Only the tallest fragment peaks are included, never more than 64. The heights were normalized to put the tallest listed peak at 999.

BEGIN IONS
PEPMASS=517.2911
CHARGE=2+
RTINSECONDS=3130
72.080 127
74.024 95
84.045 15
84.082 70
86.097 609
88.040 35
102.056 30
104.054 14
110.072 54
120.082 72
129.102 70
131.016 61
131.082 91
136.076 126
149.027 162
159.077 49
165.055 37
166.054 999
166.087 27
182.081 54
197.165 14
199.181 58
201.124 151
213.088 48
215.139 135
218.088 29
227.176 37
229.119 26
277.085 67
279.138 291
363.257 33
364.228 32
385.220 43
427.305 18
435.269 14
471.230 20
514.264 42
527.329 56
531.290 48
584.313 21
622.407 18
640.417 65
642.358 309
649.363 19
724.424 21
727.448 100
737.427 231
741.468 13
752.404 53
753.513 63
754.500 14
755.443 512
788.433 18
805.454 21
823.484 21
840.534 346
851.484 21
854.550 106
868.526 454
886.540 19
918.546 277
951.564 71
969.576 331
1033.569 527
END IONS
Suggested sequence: DLREKLLM(ox) (almost certain, 99%)
Elemental formula: C44H80N12O14S; Monoisotopic mass: 1032.5638 Da; Share of listed intensity explained: 73%; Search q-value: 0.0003; Protein's organism: Homo sapiens; Observed mass: 1032.568 Da
What each peak is: imm E-H2O (84.045); imm K-NH3 (84.082); imm L/I (86.097); a1+ (88.040); imm E (102.056); imm M (104.054); y1+ (166.054); int LL-CO (199.181); a2+ (201.124); y2-CH4SO+ (215.139); int LL (227.176); b2+ (229.119); y2+ (279.138); b3+ (385.220); b4+ (514.264); int LREK (527.329); b5+ (642.358); y5+ (649.363); a6+ (727.448); b6-H2O+ (737.427); y6-CH4SO+ (741.468); b6+ (755.443); y6-NH3+ (788.433); y6+ (805.454); a7+ (840.534); y7-CH4SO+ (854.550); b7+ (868.526); y7+ (918.546); parent+ (1033.569)

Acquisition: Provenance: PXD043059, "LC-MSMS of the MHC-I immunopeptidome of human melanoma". Material from Homo sapiens was analysed. The samples were not digested with a protease. Tandem mass spectra were obtained on orbitrap.